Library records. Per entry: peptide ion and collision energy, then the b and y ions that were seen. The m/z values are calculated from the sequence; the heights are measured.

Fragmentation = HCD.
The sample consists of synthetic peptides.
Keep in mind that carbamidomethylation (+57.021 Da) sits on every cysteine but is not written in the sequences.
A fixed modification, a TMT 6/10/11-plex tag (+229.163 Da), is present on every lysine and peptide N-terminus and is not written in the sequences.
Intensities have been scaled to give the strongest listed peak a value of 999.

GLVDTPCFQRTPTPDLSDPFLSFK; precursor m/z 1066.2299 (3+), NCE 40
287.19	330	b1
376.28	440	y1
400.28	410	b2
499.34	230	b3
523.34	240	y2
610.38	440	y3
614.37	999	b4
702.37	70	b10 2+
715.42	320	b5
723.46	190	y4
752.89	30	b11 2+
812.47	40	b6
851.94	30	b13 2+
870.53	70	y5
900.47	30	b14 2+
957.98	190	b15 2+
967.58	749	y6
972.50	100	b7
1014.52	20	b16 2+
1058.04	30	b17 2+
1082.61	30	y7
1115.55	210	b18 2+
1119.57	50	b8
1169.64	30	y8
1241.64	20	y19 2+
1247.63	60	b9
1282.72	60	y9
1292.16	20	y20 2+
1494.80	20	y11
1692.90	20	y13

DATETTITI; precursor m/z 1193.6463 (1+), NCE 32
345.20	260	b1
416.23	260	b2
517.28	260	b3
646.32	779	b4
747.37	619	b5
848.42	999	b6
961.50	509	b7
1062.55	220	b8

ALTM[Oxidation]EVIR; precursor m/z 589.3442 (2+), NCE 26
175.12	999	y1
288.20	210	y2
301.21	380	b1
387.27	460	y3
414.29	200	b2
515.34	110	b3
516.31	60	y4
662.37	70	b4
663.35	60	y5
764.40	170	y6
791.42	619	b5
877.48	270	y7
890.49	599	b6
1003.57	430	b7

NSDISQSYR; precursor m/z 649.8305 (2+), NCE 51
175.12	500	y1
338.18	60	y2
344.21	120	b1
425.21	40	y3
431.25	100	b2
546.27	999	b3
553.27	20	y4
640.30	40	y5
659.36	120	b4
746.39	70	b5
753.39	100	y6
874.45	10	b6

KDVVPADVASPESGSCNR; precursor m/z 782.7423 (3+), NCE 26
175.12	20	y1
289.16	10	y2
351.73	280	b2 2+
401.27	220	b3 2+
450.80	999	b4 2+
453.69	300	y8 2+
497.21	120	y9 2+
499.33	50	b5 2+
534.84	130	b6 2+
536.22	10	y4
592.36	839	b7 2+
593.25	40	y5
641.89	509	b8 2+
677.41	709	b9 2+
680.28	130	y6
702.46	10	b2
720.93	699	b10 2+
723.82	210	y14 2+
773.35	10	y15 2+
801.52	40	b3
809.32	30	y7
833.97	80	b12 2+
877.49	20	b13 2+
900.59	210	b4
906.37	410	y8
949.52	10	b15 2+
993.41	240	y9
1064.44	170	y10
1086.55	20	b17 2+
1163.51	100	y11
1183.71	20	b7
1278.54	20	y12
1282.78	10	b8
1353.81	20	b9
1440.85	20	b10
1446.63	80	y14

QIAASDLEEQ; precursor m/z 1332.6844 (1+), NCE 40
147.08	20	y1
358.23	999	b1
471.31	370	b2
542.35	290	b3
613.39	90	b4
700.42	30	b5
815.45	140	b6
928.53	10	b7

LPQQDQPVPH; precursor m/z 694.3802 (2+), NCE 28
156.08	140	y1
253.13	999	y2
343.25	150	b1
449.25	50	y4
568.37	50	b3
577.31	30	y5
696.42	50	b4
811.45	230	b5
939.51	260	b6
1036.56	60	b7
1045.51	60	y9
1135.63	569	b8

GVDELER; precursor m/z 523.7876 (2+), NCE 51
175.12	789	y1
287.19	230	b1
304.16	70	y2
386.26	180	b2
417.25	120	y3
501.29	999	b3
546.29	170	y4
630.33	280	b4
661.32	20	y5
743.41	10	b5

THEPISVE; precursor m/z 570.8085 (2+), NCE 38
148.06	120	y1
247.13	80	y2
331.22	80	b1
334.16	10	y3
347.69	999	b4 2+
404.23	100	b5 2+
447.75	60	b6 2+
468.28	280	b2
544.30	20	y5
597.32	719	b3
694.37	50	b4
807.46	40	b5
894.49	20	b6

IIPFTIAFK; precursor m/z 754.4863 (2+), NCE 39
343.25	999	b1
376.28	180	y1
456.34	480	b2
523.34	130	y2
594.38	140	y3
700.46	20	b4
707.47	50	y4
801.51	30	b5
808.51	40	y5
914.59	20	b6
955.58	20	y6
985.63	20	b7
1052.63	250	y7
1165.72	40	y8